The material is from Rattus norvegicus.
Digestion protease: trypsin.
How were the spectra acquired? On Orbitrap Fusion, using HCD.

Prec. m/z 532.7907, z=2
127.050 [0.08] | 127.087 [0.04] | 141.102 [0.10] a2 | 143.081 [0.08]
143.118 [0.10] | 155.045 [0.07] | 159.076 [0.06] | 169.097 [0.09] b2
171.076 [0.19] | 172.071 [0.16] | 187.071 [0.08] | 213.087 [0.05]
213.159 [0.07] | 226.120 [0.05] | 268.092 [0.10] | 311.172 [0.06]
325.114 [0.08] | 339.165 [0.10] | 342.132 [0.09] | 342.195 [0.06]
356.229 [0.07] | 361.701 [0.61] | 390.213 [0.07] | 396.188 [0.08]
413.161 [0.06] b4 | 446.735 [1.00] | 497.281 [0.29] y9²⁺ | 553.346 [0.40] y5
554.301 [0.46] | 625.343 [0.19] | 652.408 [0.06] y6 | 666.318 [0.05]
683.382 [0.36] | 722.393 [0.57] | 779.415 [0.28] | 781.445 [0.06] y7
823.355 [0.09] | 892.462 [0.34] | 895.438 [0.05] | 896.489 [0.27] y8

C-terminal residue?
Arginine, i.e. R.

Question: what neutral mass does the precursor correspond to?
1063.567 Da, calculated as (m/z − 1.00728) × 2.

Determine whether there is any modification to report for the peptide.
No, none to report.

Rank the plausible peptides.
APDEVPLAPR, high, 99%

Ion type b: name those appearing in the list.
b2 and b4.

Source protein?
Adenosine 3'-phospho 5'-phosphosulfate transporter 1 (Slc35b2, F7FLA1), residues 89 to 98; it is shared, with other genes numbering 1.

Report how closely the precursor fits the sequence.
Against the calculated m/z of 532.7904, the error is +0.6 ppm.

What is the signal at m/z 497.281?
The ion y9²⁺ gives the peak at m/z 497.281; it corresponds to the last 9 residues (PDEVPLAPR), charge 2+.